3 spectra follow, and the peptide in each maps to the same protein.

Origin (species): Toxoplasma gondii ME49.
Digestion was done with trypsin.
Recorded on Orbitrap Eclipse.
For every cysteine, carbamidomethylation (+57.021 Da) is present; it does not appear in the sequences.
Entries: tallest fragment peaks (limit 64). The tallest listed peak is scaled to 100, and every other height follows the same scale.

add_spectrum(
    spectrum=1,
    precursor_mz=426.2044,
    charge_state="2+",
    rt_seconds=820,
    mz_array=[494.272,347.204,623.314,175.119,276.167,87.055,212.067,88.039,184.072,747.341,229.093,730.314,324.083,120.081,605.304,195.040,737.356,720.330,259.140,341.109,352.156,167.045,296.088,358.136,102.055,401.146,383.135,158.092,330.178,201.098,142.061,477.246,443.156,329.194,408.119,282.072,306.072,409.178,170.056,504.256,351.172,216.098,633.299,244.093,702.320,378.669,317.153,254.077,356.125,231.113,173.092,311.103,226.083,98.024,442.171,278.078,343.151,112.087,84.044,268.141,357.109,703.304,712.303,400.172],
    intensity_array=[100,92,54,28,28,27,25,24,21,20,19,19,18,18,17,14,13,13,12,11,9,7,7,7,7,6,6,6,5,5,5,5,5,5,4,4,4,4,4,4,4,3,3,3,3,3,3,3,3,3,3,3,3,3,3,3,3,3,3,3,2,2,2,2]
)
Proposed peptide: NNEFATR, 99%
Ions assigned: imm. E-H2O at 84.04, a1 at 87.06, imm. E at 102.06, imm. R-NH3 at 112.09, imm. F at 120.08, y1-NH3 at 158.09, int(AT) at 173.09, y1 at 175.12, a2 at 201.10, b2-NH3 at 212.07, int(NE-CO) at 216.10, int(NE-H2O) at 226.08, b2 at 229.09, int(NE) at 244.09, y2-NH3 at 259.14, y2 at 276.17, y3-H2O at 329.19, y3-NH3 at 330.18, b3-NH3 at 341.11, y3 at 347.20, b3 at 358.14, y4-NH3 at 477.25, y4 at 494.27, y5-H2O at 605.30, y5 at 623.31, y6-NH3 at 720.33, y6 at 737.36

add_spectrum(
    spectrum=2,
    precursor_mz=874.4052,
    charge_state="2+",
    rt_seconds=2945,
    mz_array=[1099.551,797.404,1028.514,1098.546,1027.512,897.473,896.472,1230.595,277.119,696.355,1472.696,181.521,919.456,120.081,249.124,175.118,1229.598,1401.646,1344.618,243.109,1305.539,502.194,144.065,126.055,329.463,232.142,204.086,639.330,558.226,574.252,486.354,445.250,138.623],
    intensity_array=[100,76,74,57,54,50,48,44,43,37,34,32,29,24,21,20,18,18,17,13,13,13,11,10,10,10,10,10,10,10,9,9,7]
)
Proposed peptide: FEAGNMAMVTGGHNVGR, 99%
Ions assigned: imm. F at 120.08, y1 at 175.12, y2 at 232.14, int(AGN) at 243.11, a2 at 249.12, b2 at 277.12, y4 at 445.25, b5-NH3 at 502.19, y6 at 639.33, y7 at 696.36, y8 at 797.40, y9 at 896.47, y9 isotope at 897.47, y10 at 1027.51, y11 at 1098.55, y12 at 1229.60

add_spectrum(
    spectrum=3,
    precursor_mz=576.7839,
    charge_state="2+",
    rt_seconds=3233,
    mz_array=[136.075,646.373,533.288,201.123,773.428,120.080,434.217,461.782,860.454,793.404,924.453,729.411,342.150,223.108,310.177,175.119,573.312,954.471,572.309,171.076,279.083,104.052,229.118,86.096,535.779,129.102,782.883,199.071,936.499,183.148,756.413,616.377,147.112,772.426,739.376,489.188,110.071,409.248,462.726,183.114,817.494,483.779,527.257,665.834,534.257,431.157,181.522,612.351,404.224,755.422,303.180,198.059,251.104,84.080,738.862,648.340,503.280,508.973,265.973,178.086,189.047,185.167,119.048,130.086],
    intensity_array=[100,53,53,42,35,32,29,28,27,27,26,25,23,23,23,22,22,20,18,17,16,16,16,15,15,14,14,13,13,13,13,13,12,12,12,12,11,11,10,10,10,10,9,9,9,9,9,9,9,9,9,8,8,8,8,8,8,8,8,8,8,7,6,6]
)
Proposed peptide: EVMM(ox)IVMQR, 99%
Ions assigned: imm. L/I at 86.10, imm. M at 104.05, y1 at 175.12, a2 at 201.12, b2 at 229.12, y2 at 303.18, b3-H2O at 342.15, y3 at 434.22, y7++ at 462.73, b4-H2O at 489.19, y4 at 533.29, y5 at 646.37, y6-CH4SO at 729.41, y6 at 793.40, y7-CH4SO at 860.45, y7 at 924.45

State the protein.
Ribosomal protein RPS4 (RPS4, A0A125YYJ1).

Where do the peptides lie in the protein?
EVMMIVMQR (109-117), FEAGNMAMVTGGHNVGR (224-240), NNEFATR (264-270).

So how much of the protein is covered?
Coverage = 33/312 residues = 11%.